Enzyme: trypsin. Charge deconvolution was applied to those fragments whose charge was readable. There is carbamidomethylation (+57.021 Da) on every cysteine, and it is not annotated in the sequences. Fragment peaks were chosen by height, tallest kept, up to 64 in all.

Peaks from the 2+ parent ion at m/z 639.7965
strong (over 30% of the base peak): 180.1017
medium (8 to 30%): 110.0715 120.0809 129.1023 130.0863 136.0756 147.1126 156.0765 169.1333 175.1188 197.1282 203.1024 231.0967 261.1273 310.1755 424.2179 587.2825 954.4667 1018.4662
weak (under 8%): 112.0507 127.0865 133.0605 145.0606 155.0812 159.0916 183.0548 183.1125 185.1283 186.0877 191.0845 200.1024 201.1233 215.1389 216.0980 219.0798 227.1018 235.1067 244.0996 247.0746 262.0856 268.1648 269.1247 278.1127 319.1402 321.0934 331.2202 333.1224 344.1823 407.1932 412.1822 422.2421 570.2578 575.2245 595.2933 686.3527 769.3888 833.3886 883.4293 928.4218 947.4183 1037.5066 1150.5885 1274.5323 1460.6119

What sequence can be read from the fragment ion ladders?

At charge 2+, a precursor m/z of 639.7965 gives a neutral mass of 1277.578 Da.

y ions, from the C-terminus, starting at water plus a proton (19.018):
y1 147.1126: +128.0948 = K
y2 310.1755: +163.0629 = Y
y3 424.2179: +114.0424 = N
y4 587.2825: +163.0646 = Y
y5 686.3527: +99.0702 = V
y6 833.3886: +147.0359 = M(+15.99)
y7 947.4183: +114.0297 = N
y8 1018.4662: +71.0479 = A
What is left from the last y ion to MH+: 260.12 = a gap that may be L/I + M(+15.99), or P + Y (this step gives no order)

So far the sequence reads <gap 260.12>ANM[Oxidation]VYNYK, with masses in place of the unread parts.

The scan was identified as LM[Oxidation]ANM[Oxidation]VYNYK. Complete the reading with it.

260.12 Da is LM[Oxidation], whose residues add up to 260.119.
The peptide's calculated mass is 1277.578 Da.

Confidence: confident, 99%
Matched peaks:
| m/z | ion |
|---|---|
| 129.10 | y1-H2O |
| 130.09 | y1-NH3 |
| 136.08 | Imm-Y |
| 147.11 | y1 |
| 197.13 | b2-CH4SO |
| 261.13 | b2 |
| 268.16 | b3-CH4SO |
| 310.18 | y2 |
| 333.12 | int M[Oxidation]AN |
| 407.19 | y3-NH3 |
| 424.22 | y3 |
| 570.26 | y4-NH3 |
| 575.22 | b5-H2O |
| 587.28 | y4 |
| 686.35 | y5 |
| 769.39 | y6-CH4SO |
| 833.39 | y6 |
| 883.43 | y7-CH4SO |
| 947.42 | y7 |
| 954.47 | y8-CH4SO |
| 1018.47 | y8 |